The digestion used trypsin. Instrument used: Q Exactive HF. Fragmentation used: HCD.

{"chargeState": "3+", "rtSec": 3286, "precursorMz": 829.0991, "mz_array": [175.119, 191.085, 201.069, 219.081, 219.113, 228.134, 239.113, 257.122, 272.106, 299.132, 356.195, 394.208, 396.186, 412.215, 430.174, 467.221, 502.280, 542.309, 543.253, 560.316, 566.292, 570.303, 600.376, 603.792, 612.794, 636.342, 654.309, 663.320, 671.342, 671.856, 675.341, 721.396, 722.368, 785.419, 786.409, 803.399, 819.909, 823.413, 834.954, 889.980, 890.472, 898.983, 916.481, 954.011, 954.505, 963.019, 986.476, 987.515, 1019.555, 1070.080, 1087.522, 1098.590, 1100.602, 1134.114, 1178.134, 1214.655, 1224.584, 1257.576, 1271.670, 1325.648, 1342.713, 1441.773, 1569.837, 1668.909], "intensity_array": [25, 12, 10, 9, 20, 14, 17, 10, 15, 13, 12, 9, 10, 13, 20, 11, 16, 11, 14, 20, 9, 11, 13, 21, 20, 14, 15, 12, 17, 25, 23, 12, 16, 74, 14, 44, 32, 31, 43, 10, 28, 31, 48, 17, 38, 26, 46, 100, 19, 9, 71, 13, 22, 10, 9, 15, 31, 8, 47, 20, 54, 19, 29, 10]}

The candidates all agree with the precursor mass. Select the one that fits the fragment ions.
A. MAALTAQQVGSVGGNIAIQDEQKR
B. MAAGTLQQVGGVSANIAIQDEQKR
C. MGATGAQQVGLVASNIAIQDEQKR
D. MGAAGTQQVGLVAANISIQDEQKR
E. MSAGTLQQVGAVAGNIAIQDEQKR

Answer: E
Matched b and y ions stand at 11 for A, 8 for B, 8 for C, 5 for D and 25 for E.

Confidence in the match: confident, 99%
Peak annotations:
175.119 y(1)
560.316 y(4)
675.341 y(5)
803.399 y(6)
916.481 y(7)
987.515 y(8)
1100.602 y(9)
1214.655 y(10)
1271.670 y(11)
636.342 y(11)^2
1342.713 y(12)
671.856 y(12)^2
1441.773 y(13)
721.396 y(13)^2
1569.837 y(15)
785.419 y(15)^2
1668.909 y(16)
834.954 y(16)^2
898.983 y(17)^2
963.019 y(18)^2
1019.555 y(19)^2
1070.080 y(20)^2
1098.590 y(21)^2
1134.114 y(22)^2
219.081 b(2)
542.309 y(4)-H2O
889.980 y(17)-H2O^2
890.472 y(17)-NH3^2
954.011 y(18)-H2O^2
954.505 y(18)-NH3^2
201.069 b(2)-H2O
272.106 b(3)-H2O
430.174 b(5)-H2O
543.253 b(6)-H2O
191.085 a(2)
823.413 parent-NH3^3
228.134 int(QV)
257.122 int(QQ)
356.195 int(QQV)